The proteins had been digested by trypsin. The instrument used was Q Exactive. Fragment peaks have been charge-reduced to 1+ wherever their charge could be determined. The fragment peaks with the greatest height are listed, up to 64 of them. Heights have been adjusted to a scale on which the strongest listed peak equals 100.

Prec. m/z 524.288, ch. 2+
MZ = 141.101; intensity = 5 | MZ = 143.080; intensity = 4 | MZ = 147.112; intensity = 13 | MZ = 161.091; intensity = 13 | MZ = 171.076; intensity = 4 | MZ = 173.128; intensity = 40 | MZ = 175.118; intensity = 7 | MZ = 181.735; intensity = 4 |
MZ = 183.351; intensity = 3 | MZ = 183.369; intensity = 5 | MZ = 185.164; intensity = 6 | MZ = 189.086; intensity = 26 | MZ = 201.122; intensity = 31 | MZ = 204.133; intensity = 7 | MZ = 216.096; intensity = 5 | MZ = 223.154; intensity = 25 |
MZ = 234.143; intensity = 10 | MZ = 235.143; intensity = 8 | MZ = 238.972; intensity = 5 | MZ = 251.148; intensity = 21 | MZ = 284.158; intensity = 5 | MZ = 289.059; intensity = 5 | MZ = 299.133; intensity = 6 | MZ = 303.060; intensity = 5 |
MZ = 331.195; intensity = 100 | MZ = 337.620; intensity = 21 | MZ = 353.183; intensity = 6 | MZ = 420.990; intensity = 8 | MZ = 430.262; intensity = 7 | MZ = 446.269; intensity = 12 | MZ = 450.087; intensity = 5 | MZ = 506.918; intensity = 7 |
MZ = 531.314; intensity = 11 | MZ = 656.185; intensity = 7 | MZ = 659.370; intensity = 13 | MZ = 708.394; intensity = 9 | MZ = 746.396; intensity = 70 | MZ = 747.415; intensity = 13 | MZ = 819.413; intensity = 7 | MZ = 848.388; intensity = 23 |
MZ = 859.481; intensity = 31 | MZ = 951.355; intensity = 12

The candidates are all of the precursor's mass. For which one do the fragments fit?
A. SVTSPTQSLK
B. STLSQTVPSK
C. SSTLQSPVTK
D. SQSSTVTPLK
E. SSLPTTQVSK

STLSQTVPSK, labeled B.

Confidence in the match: 99%
Identified fragments:
147.112	y1
234.143	y2
331.195	y3
430.262	y4
531.314	y5
659.370	y6
746.396	y7
859.481	y8
189.086	b2
171.076	b2-H2O
284.158	b3-H2O
161.091	a2
173.128	int(LS-CO)
201.122	int(LS)
216.096	int(SQ)